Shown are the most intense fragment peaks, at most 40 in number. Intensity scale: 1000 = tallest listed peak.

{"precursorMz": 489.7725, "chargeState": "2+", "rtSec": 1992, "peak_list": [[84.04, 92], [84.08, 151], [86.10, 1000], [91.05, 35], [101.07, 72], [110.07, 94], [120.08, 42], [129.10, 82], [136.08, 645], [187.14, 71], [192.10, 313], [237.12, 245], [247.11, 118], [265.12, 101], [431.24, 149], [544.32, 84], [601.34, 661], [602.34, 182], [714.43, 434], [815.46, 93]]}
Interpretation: YTIGLGQAR
Chance of being right: 99%
Modified residues: none
Formula: C43H71N13O13
Theoretical neutral mass: 977.5294 Da
Error: +1.0 ppm
Order not shown by the fragments: G6-R9
Interpreted peaks: immonium L/I at 86.10 | y6 at 601.34 | immonium Y at 136.08 | y7 at 714.43 | a2 at 237.12 | y4 at 431.24 | b2-18 at 247.11 | b2 at 265.12 | y8 at 815.46 | immonium Q-17 at 84.04 | y5 at 544.32 | immonium Q at 101.07

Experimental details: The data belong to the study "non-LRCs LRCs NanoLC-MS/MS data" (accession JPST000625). Sample species: Mus musculus. FACS-sorted CD133+CD24– neural progenitor cells by H2B-GFP intensity; proteins digested and analysed by nanoLC-MS/MS on a Q Exactive, two injections per sample. Recorded for this sample: material: neural progenitor cells (CD133+CD24–), lateral ganglionic eminence; genotype: Tet-on H2B-GFP transgenic; treatment: doxycycline pulse at E9.5; time: embryonic day 17.5. The digestion used trypsin. Analysis was carried out on Q Exactive.